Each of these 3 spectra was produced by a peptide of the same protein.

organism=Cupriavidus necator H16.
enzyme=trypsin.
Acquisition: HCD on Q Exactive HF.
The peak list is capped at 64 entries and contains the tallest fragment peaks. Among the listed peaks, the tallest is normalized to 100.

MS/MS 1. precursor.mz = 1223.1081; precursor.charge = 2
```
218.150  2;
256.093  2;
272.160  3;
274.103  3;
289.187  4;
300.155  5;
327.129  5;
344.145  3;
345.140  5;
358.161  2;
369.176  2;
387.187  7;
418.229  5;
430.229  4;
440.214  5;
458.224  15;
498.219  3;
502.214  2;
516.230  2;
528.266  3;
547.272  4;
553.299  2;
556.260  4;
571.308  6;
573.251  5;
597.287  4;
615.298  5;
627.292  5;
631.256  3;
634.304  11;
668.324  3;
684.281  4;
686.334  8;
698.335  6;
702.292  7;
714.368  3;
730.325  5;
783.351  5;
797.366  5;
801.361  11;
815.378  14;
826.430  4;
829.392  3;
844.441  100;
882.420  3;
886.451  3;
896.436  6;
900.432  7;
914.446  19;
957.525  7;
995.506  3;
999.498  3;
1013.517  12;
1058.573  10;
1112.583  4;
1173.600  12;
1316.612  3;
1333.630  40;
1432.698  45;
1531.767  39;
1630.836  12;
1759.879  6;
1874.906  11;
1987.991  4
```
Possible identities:
1. IADSALDEVVVC(cam)DTIPLSEEAAK (confidence 99%)
Ion assignments: 218.150 y2, 256.093 internal ADS-H2O, 272.160 a3, 274.103 internal ADS, 289.187 y3, 300.155 b3, 344.145 internal DEV, 345.140 internal ADSA, 358.161 internal LDE, 369.176 b4-H2O, 387.187 b4, 418.229 y4, 430.229 a5, 440.214 b5-H2O, 458.224 b5, 547.272 y5, 553.299 b6-H2O, 556.260 internal PLSEE, 571.308 b6, 634.304 y6, 668.324 b7-H2O, 686.334 b7, 797.366 b8-H2O, 815.378 b8, 826.430 y8-H2O, 844.441 y8, 886.451 a9, 896.436 b9-H2O, 914.446 b9, 957.525 y9, 995.506 b10-H2O, 1013.517 b10, 1058.573 y10, 1112.583 b11, 1173.600 y11, 1316.612 y12-NH3, 1333.630 y12, 1432.698 y13, 1531.767 y14, 1630.836 y15, 1759.879 y16, 1874.906 y17, 1987.991 y18

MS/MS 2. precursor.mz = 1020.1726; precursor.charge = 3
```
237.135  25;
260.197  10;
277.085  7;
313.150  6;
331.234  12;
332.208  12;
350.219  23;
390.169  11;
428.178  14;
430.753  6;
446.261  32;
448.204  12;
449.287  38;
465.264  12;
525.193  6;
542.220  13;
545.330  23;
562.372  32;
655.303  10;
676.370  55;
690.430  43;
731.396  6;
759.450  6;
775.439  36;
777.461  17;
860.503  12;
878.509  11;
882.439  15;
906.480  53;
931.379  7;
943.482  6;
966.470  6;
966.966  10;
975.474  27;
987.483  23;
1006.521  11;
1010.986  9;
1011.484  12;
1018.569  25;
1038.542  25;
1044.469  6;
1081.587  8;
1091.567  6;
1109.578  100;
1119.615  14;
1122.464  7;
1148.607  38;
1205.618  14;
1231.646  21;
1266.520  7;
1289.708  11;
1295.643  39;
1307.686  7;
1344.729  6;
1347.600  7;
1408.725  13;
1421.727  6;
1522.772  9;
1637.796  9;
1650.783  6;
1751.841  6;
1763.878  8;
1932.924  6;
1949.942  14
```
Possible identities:
1. HVIVLQSTC(cam)APTNDNLM(ox)ELMVMVDALK (confidence 99%)
Ion assignments: 237.135 b2, 260.197 y2, 277.085 internal M(ox)E, 313.150 internal PTN, 331.234 y3, 332.208 b3-H2O, 350.219 b3, 390.169 internal LM(ox)E, 428.178 internal PTND, 430.753 b8-H2O^2, 446.261 y4, 449.287 b4, 542.220 internal PTNDN, 545.330 y5, 562.372 b5, 655.303 internal PTNDNL, 676.370 y6, 690.430 b6, 759.450 b7-H2O, 775.439 y7, 777.461 b7, 860.503 b8-H2O, 878.509 b8, 882.439 b16^2, 906.480 y8, 966.470 y17-H2O^2, 966.966 y17-NH3^2, 975.474 y17^2, 1010.986 y18^2, 1011.484 b18-H2O^2, 1038.542 b9, 1081.587 a10, 1091.567 b10-H2O, 1109.578 b10, 1148.607 y10, 1231.646 y11-CH4SO, 1295.643 y11, 1307.686 b12, 1344.729 y12-CH4SO, 1408.725 y12, 1421.727 b13, 1522.772 y13, 1637.796 y14, 1650.783 b15, 1751.841 y15, 1763.878 b16, 1932.924 y17-NH3, 1949.942 y17

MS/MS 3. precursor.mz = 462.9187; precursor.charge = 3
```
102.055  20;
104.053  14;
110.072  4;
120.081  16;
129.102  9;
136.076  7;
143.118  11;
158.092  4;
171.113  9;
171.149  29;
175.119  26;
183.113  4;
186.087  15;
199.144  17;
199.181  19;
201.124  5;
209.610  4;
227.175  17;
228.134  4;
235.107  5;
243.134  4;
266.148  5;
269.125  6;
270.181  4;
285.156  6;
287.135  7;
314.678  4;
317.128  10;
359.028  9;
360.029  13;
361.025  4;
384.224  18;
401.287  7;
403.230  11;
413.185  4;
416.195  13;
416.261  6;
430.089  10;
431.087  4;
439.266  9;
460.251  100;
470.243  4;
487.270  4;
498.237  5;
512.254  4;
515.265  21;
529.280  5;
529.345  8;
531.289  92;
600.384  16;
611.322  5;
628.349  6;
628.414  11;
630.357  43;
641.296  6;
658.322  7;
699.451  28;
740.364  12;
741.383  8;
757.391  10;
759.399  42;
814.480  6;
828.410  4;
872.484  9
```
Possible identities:
1. VVANMLEVAGVER (confidence 99%)
Ion assignments: 102.055 Imm-E, 104.053 Imm-M, 143.118 internal VA-CO, 158.092 y1-NH3, 171.113 internal VA, 171.149 a2, 175.119 y1, 186.087 internal AN, 199.144 b2, 228.134 internal VAG, 243.134 internal LE, 266.148 y5^2, 270.181 b3, 285.156 internal VAN, 287.135 y2-NH3, 317.128 internal ANM, 384.224 b4, 403.230 y3, 416.195 internal VANM, 460.251 y4, 487.270 a5, 498.237 b5-NH3, 515.265 b5, 531.289 y5, 611.322 b6-NH3, 628.349 b6, 630.357 y6, 740.364 b7-NH3, 741.383 y7-H2O, 757.391 b7, 759.399 y7, 872.484 y8

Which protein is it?
Ribose-phosphate pyrophosphokinase (prsA, Q0KEP8).

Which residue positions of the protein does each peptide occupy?
HVIVLQSTCAPTNDNLMELMVMVDALK (54-80), VVANMLEVAGVER (114-126), IADSALDEVVVCDTIPLSEEAAK (262-284).

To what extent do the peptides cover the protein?
In residues: 63 of 317, or 20%.